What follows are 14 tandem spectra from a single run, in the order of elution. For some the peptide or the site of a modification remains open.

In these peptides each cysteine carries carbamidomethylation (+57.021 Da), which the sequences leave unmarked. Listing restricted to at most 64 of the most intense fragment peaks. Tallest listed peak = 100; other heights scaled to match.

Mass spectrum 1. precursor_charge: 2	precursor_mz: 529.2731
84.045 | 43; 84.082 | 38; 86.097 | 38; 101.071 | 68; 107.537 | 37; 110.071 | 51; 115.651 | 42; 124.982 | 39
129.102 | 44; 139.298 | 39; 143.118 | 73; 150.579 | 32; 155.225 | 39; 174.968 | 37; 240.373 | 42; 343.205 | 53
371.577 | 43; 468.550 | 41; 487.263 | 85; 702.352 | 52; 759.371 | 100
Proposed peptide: GLQGGSAGSPAR
Probability correct: 90%
Species: Homo sapiens | Neutral mass: 1056.532 Da | Termini: one end was not made by the enzyme | Stretches of unproven order: G1-Q3, G5-A7, G8-S9, P10-R12
Assigned peaks:
* 84.045 = imm. Q-NH3
* 86.097 = imm. L/I
* 101.071 = imm. Q
* 143.118 = a2
* 343.205 = y3
* 487.263 = y5
* 702.352 = y8
* 759.371 = y9

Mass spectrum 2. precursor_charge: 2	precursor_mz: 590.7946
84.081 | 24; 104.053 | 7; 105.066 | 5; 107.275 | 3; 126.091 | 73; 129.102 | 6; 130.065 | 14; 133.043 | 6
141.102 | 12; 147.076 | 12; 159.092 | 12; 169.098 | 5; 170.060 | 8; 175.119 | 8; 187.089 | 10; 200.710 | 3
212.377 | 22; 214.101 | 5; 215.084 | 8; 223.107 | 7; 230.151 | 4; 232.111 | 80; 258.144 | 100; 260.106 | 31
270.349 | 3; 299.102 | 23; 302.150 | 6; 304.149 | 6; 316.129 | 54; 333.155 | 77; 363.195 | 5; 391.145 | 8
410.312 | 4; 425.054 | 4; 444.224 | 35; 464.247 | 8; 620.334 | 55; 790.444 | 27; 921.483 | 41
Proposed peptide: CVMK(ac)GVTSTR
Probability correct: 99%
Species: Homo sapiens | Neutral mass: 1179.575 Da | Termini: one end was not made by the enzyme | Stretches of unproven order: C1-V2, G5-V6, S8-T9
Assigned peaks:
* 104.053 = imm. M
* 126.091 = imm. K(ac)-NH3
* 133.043 = a1
* 175.119 = y1
* 232.111 = a2
* 258.144 = internal GVT
* 260.106 = b2
* 363.195 = y3
* 391.145 = b3
* 464.247 = y4
* 620.334 = y6
* 790.444 = y7
* 921.483 = y8

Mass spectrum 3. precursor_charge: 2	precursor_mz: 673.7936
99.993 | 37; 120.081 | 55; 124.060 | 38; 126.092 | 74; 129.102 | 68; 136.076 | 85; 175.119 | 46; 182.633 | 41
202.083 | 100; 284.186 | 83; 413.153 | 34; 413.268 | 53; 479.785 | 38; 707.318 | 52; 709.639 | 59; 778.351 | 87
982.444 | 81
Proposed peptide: SNYGFANSAMER
Probability correct: 90%
Species: Homo sapiens | Neutral mass: 1345.573 Da | Termini: one end was not made by the enzyme | Stretches of unproven order: S1-N2, G4-F5, N7-E11
Assigned peaks:
* 120.081 = imm. F
* 136.076 = imm. Y
* 175.119 = y1
* 202.083 = b2
* 707.318 = y6
* 778.351 = y7
* 982.444 = y9

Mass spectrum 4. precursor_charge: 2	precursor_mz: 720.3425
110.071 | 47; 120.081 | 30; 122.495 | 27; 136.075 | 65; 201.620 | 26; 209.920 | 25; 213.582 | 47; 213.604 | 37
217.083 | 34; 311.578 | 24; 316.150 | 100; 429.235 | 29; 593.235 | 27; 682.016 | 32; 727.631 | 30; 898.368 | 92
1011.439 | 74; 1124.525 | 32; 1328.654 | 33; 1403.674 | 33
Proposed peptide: TDVIIGFQACCR
Probability correct: 90%
Species: Homo sapiens | Neutral mass: 1438.670 Da | Termini: one end was not made by the enzyme | Stretches of unproven order: T1-D2, G6-R12
Assigned peaks:
* 120.081 = imm. F
* 217.083 = b2
* 316.150 = b3
* 429.235 = b4
* 898.368 = y7
* 1011.439 = y8
* 1124.525 = y9

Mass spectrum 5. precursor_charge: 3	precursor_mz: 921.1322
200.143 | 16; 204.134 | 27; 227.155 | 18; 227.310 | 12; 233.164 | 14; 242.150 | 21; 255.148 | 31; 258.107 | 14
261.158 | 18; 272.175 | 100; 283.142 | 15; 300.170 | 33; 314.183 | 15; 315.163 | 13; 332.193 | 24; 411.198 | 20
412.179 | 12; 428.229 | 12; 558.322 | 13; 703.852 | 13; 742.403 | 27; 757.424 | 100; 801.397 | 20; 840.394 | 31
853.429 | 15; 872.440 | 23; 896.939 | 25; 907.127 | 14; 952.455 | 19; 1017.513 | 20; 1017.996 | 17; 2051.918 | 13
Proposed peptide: WIQEK(ac)LQIASDENYKDPTNLQGK as its M+1 isotope
Probability correct: 90%
Species: Homo sapiens | Neutral mass: 2760.375 Da (M+1 peak) | Stretches of unproven order: W1-I2, E4-K5, L6-Q7, A9-D11, E12-K15, P17-L20, G22-K23
Assigned peaks:
* 204.134 = y2
* 242.150 = internal IQ
* 258.107 = internal QE
* 272.175 = a2
* 300.170 = b2
* 314.183 = y3-H2O
* 315.163 = y3-NH3
* 332.193 = y3
* 411.198 = b3-NH3
* 428.229 = b3
* 703.852 = y12 2+
* 757.424 = y7
* 840.394 = y15 2+
* 872.440 = y8
* 896.939 = y16 2+
* 952.455 = y17-NH3 2+
* 1017.513 = y18 2+

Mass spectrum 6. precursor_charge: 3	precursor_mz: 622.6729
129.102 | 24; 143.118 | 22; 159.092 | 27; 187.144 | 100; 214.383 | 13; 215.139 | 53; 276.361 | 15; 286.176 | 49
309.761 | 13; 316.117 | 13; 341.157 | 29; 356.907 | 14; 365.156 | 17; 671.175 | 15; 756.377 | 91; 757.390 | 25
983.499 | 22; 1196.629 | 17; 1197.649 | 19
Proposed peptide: TIAVVWGGVNIPHSPYR
Probability correct: 90%
Species: Homo sapiens | Neutral mass: 1864.997 Da | Termini: one end was not made by the enzyme | Stretches of unproven order: T1-I2, V4-W6, G7-V9, N10-I11, P12-R17
Assigned peaks:
* 159.092 = imm. W
* 187.144 = a2
* 215.139 = b2
* 286.176 = b3
* 756.377 = y6
* 983.499 = y8
* 1196.629 = y11

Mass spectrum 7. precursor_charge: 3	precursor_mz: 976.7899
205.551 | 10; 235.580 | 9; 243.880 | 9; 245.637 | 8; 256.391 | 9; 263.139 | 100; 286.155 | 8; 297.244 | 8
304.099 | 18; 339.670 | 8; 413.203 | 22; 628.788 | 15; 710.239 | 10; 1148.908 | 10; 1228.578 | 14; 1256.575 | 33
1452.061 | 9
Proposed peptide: VVGDREN(deam)GSDNLPSSAGSGDK(ac)PLSDPAPF
Probability correct: 30%
Other candidates: VVGDRENGSDNLPSSAGSGDK(ac)PLSDPAPF as its M+1 isotope - 25%; VVGDRENGSDN(deam)LPSSAGSGDK(ac)PLSDPAPF - 5%
Either deamidation, or the instrument picked a heavier isotope.
Neutral mass: 2927.348 Da
Assigned peaks for the first candidate:
* 263.139 = y2
* 413.203 = internal PLSD

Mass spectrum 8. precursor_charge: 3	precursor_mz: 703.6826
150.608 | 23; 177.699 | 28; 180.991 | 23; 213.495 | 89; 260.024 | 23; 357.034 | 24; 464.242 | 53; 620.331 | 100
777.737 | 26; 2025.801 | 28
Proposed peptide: EDDK(ac)LVVECVMKGVTSTR as its M+1 isotope
Probability correct: 30%
Other candidates: EDDKLVVECVMK(ac)GVTSTR as its M+1 isotope - 25%
The fragments leave the site open.
Neutral mass: 2108.026 Da (M+1 peak)
Assigned peaks for the first candidate:
* 464.242 = y4
* 620.331 = y6

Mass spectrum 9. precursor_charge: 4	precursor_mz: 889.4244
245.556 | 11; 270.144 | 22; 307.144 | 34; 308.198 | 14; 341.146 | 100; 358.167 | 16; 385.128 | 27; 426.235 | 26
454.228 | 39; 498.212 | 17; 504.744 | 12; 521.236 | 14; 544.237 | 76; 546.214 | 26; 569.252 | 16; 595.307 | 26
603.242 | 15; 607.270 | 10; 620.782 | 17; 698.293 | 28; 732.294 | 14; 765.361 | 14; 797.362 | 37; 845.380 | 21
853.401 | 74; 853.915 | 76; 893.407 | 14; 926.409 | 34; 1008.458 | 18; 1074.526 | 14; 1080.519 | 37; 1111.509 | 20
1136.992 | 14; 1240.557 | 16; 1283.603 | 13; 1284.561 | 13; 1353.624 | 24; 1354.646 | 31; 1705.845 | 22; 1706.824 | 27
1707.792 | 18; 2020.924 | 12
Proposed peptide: SHCIAEVEK(ac)DAIPENLPPLTADFAEDKDVCK as its M+1 isotope
Probability correct: 85%
Species: Bos taurus | Neutral mass: 3553.668 Da (M+1 peak) | Stretches of unproven order: S1-C3, K9-L16, P17-D22, F23-A24, E25-K27, D28-V29, C30-K31
Assigned peaks:
* 307.144 = y2
* 308.198 = internal LPP
* 341.146 = internal PEN
* 385.128 = b3
* 454.228 = internal IPEN
* 498.212 = b4
* 521.236 = y4
* 569.252 = b5
* 595.307 = internal PPLTAD
* 698.293 = b6
* 797.362 = b7
* 853.401 = y15 2+
* 893.407 = y7
* 926.409 = b8
* 1111.509 = y9

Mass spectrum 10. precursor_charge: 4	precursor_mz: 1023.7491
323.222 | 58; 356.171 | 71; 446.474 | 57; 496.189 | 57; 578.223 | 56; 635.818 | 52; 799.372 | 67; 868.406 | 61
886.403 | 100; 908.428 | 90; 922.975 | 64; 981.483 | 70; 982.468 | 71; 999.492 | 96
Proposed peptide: FAHTNVESLVNEYDDN(deam)GEGIILFRPSHLTNK(ac)FEDK
Probability correct: 25%
Other candidates: FAHTNVESLVNEYDDNGEGIILFRPSHLTNK(ac)FEDK as its M+1 isotope - 20%; FAHTNVESLVNEYDDNGEGIILFRPSHLTN(deam)K(ac)FEDK - 5%
Either deamidation, or the instrument picked a heavier isotope.
Neutral mass: 4090.967 Da
Assigned peaks for the first candidate:
* 356.171 = b3
* 799.372 = b7
* 868.406 = b8-H2O
* 886.403 = b8
* 981.483 = b9-H2O
* 982.468 = b9-NH3
* 999.492 = b9

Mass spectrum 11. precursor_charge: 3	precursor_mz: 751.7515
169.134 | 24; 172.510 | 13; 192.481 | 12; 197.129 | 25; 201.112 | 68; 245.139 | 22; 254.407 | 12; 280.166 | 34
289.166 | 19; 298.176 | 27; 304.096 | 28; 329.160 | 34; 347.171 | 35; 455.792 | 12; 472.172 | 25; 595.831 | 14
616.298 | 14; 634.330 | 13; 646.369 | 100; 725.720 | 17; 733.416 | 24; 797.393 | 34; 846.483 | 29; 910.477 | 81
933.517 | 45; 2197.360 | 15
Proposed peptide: HGPQTLYLPVTLSSIPVFQR
Probability correct: 90%
Species: Homo sapiens | Neutral mass: 2252.233 Da | Termini: one end was not made by the enzyme | Stretches of unproven order: H1-L6, P9-L12, S14-I15, P16-R20
Assigned peaks:
* 280.166 = internal PVT-H2O
* 298.176 = internal PVT
* 634.330 = b6
* 646.369 = y5
* 797.393 = b7
* 846.483 = y7
* 910.477 = b8
* 933.517 = y8

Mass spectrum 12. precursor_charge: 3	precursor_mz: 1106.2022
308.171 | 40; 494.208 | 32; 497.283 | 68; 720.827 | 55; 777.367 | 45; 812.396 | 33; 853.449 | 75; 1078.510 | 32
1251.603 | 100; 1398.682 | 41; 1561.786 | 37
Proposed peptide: GLHNLCAYCTHILSLYFPWDGAEVPPQR as its M+2 isotope
Probability correct: 90%
Species: Homo sapiens | Neutral mass: 3315.585 Da (M+2 peak) | Stretches of unproven order: G1-H3, N4-I12, S14-Y16, P18-D20, G21-V24, P25-R28
Assigned peaks:
* 308.171 = b3
* 497.283 = y4
* 720.827 = b12 2+
* 777.367 = b13 2+
* 853.449 = y8
* 1251.603 = y11
* 1398.682 = y12

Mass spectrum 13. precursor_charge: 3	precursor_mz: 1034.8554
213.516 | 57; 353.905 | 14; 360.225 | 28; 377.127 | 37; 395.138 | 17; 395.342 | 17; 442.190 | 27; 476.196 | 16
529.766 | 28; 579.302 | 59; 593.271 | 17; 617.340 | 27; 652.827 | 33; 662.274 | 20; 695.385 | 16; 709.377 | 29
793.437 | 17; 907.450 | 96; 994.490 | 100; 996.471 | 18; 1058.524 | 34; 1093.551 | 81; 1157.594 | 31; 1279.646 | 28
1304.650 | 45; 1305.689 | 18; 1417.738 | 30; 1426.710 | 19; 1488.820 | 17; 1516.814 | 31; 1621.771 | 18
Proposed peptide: RPLSYPQTDVFLVCFSVVSPSSFENVK
Probability correct: 90%
Species: Homo sapiens | Neutral mass: 3101.544 Da | Termini: one end was not made by the enzyme | Stretches of unproven order: R1-Y5, P6-D9, S16-V17, P20-E24, N25-K27
Assigned peaks:
* 360.225 = y3
* 377.127 = internal CFS-H2O
* 395.138 = internal CFS
* 442.190 = internal PQTD
* 529.766 = b9 2+
* 579.302 = b10 2+
* 617.340 = b5
* 652.827 = b11 2+
* 662.274 = internal PSSFEN
* 709.377 = b12 2+
* 907.450 = y8
* 994.490 = y9
* 1058.524 = b9
* 1093.551 = y10
* 1157.594 = b10
* 1279.646 = y12
* 1304.650 = b11
* 1417.738 = b12
* 1426.710 = y13
* 1488.820 = a13
* 1516.814 = b13

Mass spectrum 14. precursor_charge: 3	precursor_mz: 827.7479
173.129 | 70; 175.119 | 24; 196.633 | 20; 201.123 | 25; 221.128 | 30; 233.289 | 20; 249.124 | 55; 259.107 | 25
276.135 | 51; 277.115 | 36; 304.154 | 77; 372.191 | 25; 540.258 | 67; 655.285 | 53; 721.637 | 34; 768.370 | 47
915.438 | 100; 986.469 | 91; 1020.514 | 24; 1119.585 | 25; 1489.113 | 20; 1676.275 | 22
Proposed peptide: SLVDPNHSGLVTFQAFIDFMSR
Probability correct: 90%
Species: Homo sapiens | Neutral mass: 2480.222 Da | Termini: one end was not made by the enzyme | Stretches of unproven order: S1-L2, V3-L10, T12-Q14, F19-S21
Assigned peaks:
* 173.129 = a2
* 175.119 = y1
* 201.123 = b2
* 221.128 = internal TF-CO
* 249.124 = internal TF
* 276.135 = internal FQ
* 540.258 = y4
* 655.285 = y5
* 768.370 = y6
* 915.438 = y7
* 986.469 = y8
* 1020.514 = b10
* 1119.585 = b11

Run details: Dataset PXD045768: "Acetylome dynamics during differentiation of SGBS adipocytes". Biological source: Homo sapiens. The study follows how protein lysine acetylation changes as human SGBS preadipocytes differentiate into mature adipocytes. Cells were sampled at the start of differentiation (day 0), at an intermediate stage (day 6) and at the end (day 12), in triplicate. Acetylated peptides were enriched and measured by label-free proteomics alongside the complementary proteome. Conditions of this sample: strain: SGBS; material: differentiating adipocytes (cells); treatment: adipogenic differentiation; extract: acetyl-lysine immunoaffinity enriched peptides. The sample was digested using trypsin. The mass spectrometer used for acquisition was Q Exactive HF.